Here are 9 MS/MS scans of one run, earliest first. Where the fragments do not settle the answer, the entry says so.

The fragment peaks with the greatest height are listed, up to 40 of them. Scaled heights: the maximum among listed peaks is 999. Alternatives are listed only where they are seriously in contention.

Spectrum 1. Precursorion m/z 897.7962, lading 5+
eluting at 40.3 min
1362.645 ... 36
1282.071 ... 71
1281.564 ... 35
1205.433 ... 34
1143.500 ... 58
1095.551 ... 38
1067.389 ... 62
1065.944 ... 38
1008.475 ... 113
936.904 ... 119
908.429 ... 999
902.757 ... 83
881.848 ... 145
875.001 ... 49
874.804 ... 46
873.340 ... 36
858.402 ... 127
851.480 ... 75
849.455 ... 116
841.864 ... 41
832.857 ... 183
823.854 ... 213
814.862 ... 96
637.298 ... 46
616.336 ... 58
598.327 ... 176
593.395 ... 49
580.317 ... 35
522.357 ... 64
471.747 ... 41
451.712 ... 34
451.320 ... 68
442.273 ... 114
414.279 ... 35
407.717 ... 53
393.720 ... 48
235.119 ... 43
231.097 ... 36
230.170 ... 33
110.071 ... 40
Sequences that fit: {"[+304.2071]-HSSPHQS[+79.9663]EDEEDPRNGPLEEDGERYDEDEEAAK[+304.2071]": "55%", "[+304.2071]-HSS[+79.9663]PHQSEDEEDPRNGPLEEDGERYDEDEEAAK[+304.2071]": "25%", "[+304.2071]-HS[+79.9663]SPHQSEDEEDPRNGPLEEDGERYDEDEEAAK[+304.2071]": "5%"}
Source protein: Glycogen [starch] synthase, muscle (GYS1, P13807)
Residues: 651-683
Annotated peaks for the first candidate:
908.429 y21³⁺
832.857 b12-H3PO4²⁺
598.327 b3-H2O
881.848 b12²⁺
858.402 y12²⁺
442.273 b1
851.480 y5
451.320 y1
522.357 y2
616.336 b3
593.395 y3
235.119 int. PH
110.071 imm H
1095.551 y7
873.340 b12-NH3²⁺
414.279 a1

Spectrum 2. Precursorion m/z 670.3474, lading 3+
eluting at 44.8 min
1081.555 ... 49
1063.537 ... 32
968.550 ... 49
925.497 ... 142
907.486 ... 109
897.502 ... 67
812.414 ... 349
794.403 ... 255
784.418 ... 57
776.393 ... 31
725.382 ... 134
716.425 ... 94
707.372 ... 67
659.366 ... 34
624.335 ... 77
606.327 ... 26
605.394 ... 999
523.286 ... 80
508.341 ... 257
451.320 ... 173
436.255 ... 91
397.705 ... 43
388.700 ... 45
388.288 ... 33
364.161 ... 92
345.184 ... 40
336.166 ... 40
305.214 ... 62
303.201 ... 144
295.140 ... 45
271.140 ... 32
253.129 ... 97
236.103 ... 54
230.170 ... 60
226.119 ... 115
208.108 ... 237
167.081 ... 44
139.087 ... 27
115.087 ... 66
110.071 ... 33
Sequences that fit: {"[+304.2071]-SPMSSLQIS[+79.9663]NEK[+304.2071]": "90%"}
Source protein: Death domain-associated protein 6 (DAXX, Q9UER7)
Residues: 495-506
Annotated peaks:
794.403 b5
451.320 y1
907.486 b6
707.372 b4
305.214 intact tag
776.393 b5-H2O

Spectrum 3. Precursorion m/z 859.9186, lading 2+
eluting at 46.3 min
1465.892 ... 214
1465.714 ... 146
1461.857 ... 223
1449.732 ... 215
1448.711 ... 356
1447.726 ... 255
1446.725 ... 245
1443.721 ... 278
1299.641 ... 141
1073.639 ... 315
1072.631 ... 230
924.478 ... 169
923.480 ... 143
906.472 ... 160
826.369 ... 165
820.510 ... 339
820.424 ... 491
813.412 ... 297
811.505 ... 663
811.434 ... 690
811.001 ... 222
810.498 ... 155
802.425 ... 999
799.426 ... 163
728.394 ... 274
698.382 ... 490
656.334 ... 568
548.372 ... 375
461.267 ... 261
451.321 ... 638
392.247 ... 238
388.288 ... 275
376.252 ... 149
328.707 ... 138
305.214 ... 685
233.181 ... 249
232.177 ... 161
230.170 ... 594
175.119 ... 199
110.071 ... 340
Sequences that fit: {"[+304.2071]-SS[+79.9663]FTVDC[+57.0215]SK[+304.2071]": "80%", "[+304.2071]-SSFT[+79.9663]VDC[+57.0215]SK[+304.2071]": "20%"}
Source protein: Filamin-A (FLNA, P21333)
Residues: 2576-2584
Annotated peaks for the first candidate:
305.214 intact tag
451.321 y1
698.382 y3
813.412 y4
461.267 b2-H3PO4
392.247 b1
923.480 b6-H3PO4

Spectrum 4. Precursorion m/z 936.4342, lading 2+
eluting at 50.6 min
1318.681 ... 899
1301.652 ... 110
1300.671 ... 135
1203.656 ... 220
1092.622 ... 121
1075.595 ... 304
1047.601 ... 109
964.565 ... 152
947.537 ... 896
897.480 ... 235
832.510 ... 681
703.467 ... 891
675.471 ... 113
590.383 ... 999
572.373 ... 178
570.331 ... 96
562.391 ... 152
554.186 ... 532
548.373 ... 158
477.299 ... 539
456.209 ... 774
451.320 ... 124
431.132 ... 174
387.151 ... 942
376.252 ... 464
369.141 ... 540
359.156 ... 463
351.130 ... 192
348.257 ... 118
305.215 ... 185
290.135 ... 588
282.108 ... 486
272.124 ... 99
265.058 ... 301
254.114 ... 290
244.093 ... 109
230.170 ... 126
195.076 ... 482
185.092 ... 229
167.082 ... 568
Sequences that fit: {"[+304.2071]-ATLLEDQQDPS[+79.9663]PSS": "99%"}
Source protein: Echinoderm microtubule-associated protein-like 4 (EML4, Q9HC35)
Residues: 968-981
Annotated peaks:
590.383 b3
1318.681 b9
947.537 b6
703.467 b4
456.209 y5-H3PO4
832.510 b5
290.135 y3
167.082 int. PS-H2O
477.299 b2
554.186 y5
376.252 b1
359.156 y4-H3PO4
1075.595 b7
265.058 int. PS[+79.9663]
185.092 int. PS
1203.656 b8
305.215 intact tag
572.373 b3-H2O
562.391 a3
1300.671 b9-H2O
348.257 a1
675.471 a4
1301.652 b9-NH3
244.093 int. DQ
1047.601 a7
272.124 y3-H2O

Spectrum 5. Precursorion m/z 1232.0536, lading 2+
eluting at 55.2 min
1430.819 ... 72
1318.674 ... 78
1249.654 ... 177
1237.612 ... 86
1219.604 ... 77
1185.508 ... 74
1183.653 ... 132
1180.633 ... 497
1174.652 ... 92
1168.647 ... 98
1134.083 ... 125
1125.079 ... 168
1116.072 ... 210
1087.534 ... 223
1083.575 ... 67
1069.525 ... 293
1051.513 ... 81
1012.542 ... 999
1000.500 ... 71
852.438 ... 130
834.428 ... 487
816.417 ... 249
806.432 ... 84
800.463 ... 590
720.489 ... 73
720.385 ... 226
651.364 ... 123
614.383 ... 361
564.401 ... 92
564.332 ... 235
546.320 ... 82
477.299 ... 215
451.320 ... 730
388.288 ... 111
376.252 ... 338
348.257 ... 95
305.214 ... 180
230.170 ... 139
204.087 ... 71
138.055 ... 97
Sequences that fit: {"[+304.2071]-ATSSSNPS[+79.9663]S[+79.9663]PAPDWYK[+304.2071]": "85%", "[+304.2071]-ATSSS[+79.9663]NPSS[+79.9663]PAPDWYK[+304.2071]": "5%"}
Source protein: Transcriptional regulator ATRX (ATRX, P46100)
Residues: 1988-2003
Annotated peaks for the first candidate:
1012.542 y5
451.320 y1
800.463 y3
1180.633 y7
834.428 b6-H2O
614.383 y2
376.252 b1
564.332 b3
720.385 b5-H2O
477.299 b2
305.214 intact tag
1249.654 y8-H3PO4
852.438 b6
651.364 b4
348.257 a1
546.320 b3-H2O
1185.508 b9-H3PO4
1083.575 y6

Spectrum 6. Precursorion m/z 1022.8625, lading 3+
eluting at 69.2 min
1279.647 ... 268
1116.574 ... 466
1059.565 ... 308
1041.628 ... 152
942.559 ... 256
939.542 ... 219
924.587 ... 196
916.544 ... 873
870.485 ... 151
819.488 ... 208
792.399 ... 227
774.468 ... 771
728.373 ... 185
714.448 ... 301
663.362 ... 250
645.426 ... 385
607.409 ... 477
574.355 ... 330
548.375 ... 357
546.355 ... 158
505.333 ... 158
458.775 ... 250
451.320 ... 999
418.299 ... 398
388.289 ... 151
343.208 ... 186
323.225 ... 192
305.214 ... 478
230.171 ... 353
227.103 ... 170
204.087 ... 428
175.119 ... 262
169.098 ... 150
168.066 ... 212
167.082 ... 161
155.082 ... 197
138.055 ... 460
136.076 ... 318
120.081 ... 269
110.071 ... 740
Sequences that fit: {"[+304.2071]-LSS[+79.9663]PLHFVNTHFNGAGSPPDGVK[+304.2071]": "80%", "[+304.2071]-LSSPLHFVNTHFNGAGS[+79.9663]PPDGVK[+304.2071]": "10%"}
Source protein: Reticulophagy regulator 2 (RETREG2, Q8NC44)
Residues: 401-423
Annotated peaks for the first candidate:
451.320 y1
916.544 y6
110.071 imm H
305.214 intact tag
607.409 y3
418.299 b1
574.355 b3-H3PO4
120.081 imm F
458.775 y6²⁺
819.488 y5
505.333 b2
Probable co-eluting peptide: [+304.2071]-LQVEPAVDTSGVQC[+57.0215]YGPGIEGQGVFR [z=3] - y1 175.119, b2 546.355, b3 645.426, y6 663.362, b4 774.468, y7 792.399, b6 942.559, b7 1041.628, y10 1059.565, y11 1116.574, y12 1279.647

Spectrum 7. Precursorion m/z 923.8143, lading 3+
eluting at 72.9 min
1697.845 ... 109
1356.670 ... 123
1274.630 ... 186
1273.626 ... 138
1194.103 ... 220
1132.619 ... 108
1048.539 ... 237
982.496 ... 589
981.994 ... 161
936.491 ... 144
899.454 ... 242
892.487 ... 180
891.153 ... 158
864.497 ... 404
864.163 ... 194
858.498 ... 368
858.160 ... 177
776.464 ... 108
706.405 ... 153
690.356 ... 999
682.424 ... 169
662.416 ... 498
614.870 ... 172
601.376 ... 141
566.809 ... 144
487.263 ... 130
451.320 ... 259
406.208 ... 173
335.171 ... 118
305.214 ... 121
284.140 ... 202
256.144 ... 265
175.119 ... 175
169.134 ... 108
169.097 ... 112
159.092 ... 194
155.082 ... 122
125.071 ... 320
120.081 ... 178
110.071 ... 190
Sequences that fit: {"[+304.2071]-GLSSGWSS[+79.9663]PLLPAPVC[+57.0215]NPNK[+304.2071]": "70%", "[+304.2071]-GLSSGWS[+79.9663]SPLLPAPVC[+57.0215]NPNK[+304.2071]": "20%"}
Source protein: PAS domain-containing serine/threonine-protein kinase (PASK, Q96RG2)
Residues: 113-132
Annotated peaks for the first candidate:
662.416 y3
864.497 a6
451.320 y1
1048.539 b8-H3PO4
159.092 imm W
892.487 b6
891.153 p-H3PO4³⁺
706.405 b5
566.809 y7²⁺
936.491 y5
1356.670 b10
305.214 intact tag
1132.619 y7
776.464 y4

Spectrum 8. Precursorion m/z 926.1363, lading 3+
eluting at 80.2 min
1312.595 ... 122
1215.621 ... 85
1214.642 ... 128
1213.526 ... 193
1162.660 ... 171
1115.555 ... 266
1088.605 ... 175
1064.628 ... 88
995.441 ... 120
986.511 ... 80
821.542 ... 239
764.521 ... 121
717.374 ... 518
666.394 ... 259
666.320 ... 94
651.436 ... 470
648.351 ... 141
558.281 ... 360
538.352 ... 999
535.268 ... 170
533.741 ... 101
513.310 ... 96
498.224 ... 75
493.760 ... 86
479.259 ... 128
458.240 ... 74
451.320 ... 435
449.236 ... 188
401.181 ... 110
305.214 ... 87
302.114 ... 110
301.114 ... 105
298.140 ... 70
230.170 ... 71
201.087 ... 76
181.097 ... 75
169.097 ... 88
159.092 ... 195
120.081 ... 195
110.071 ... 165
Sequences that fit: {"[+304.2071]-DDLS[+79.9663]PTAEVWDVDQGLISK[+304.2071]": "99%"}
Source protein: Striatin-3 (STRN3, Q13033)
Residues: 332-350
Annotated peaks:
538.352 y2
717.374 b4-H3PO4
651.436 y3
451.320 y1
1115.555 b8-H3PO4
821.542 y5
159.092 imm W
1213.526 b8
535.268 b2
648.351 b3
1312.595 b9
764.521 y4
995.441 b6-H2O
302.114 int. WD
401.181 int. VWD
301.114 int. DQG
1064.628 y7
305.214 intact tag
986.511 b7-H3PO4
201.087 int. AE

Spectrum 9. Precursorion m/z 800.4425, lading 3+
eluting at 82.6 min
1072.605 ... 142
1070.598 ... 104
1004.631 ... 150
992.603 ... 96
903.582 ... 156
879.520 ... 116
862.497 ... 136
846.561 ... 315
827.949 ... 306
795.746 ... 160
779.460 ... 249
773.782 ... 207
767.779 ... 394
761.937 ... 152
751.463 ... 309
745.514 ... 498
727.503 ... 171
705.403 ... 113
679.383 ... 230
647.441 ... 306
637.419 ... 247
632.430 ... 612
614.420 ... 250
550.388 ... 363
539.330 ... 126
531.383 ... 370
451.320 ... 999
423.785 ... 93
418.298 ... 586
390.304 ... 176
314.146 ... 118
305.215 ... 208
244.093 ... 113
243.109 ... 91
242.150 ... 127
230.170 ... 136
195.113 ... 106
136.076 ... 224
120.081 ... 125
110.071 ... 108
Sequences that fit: {"[+304.2071]-IVFDAGFFRVES[+79.9663]PVK[+304.2071]": "90%"}
Source protein: Disks large-associated protein 5 (DLGAP5, Q15398)
Residues: 607-621
Annotated peaks:
451.320 y1
418.298 b1
767.779 p-H3PO4³⁺
550.388 y2
647.441 y3
827.949 b12-H3PO4²⁺
779.460 b4
679.383 b9²⁺
305.215 intact tag
390.304 a1
761.937 y11-H3PO4²⁺
120.081 imm F
244.093 int. DAG
Probable co-eluting peptide: [+304.2071]-IITITGTQDQIQNAQYLLQNSVK[+304.2071] [z=4] - b2 531.383, b3 632.430, y3 637.419, b4 745.514, y4 751.463, b5 846.561, y5 879.520, b6 903.582, y6 992.603, b7 1004.631

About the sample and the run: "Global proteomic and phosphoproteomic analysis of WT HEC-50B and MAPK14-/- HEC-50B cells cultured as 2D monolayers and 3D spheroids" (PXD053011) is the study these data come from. This sample is of Homo sapiens origin. CSK lysis, reduction/alkylation, LysC/trypsin digestion, TMTpro 16plex labelling, pooling, high pH reversed-phase fractionation, Fe-NTA phosphopeptide enrichment; nanoLC on Aurora C18, 100 min gradient, Orbitrap Exploris 480 turboTMTpro, HCD. Recorded for this sample: strain: HEC-50B; material: cells; time: 12 days culture; extract: phosphopeptides (Fe-NTA enrichment); mixed conditions: wild type and MAPK14 knockout, 2D monolayer and 3D spheroid; fraction: 1. Enzymatic digestion was performed using trypsin. Acquisition: HCD on Orbitrap Exploris 480.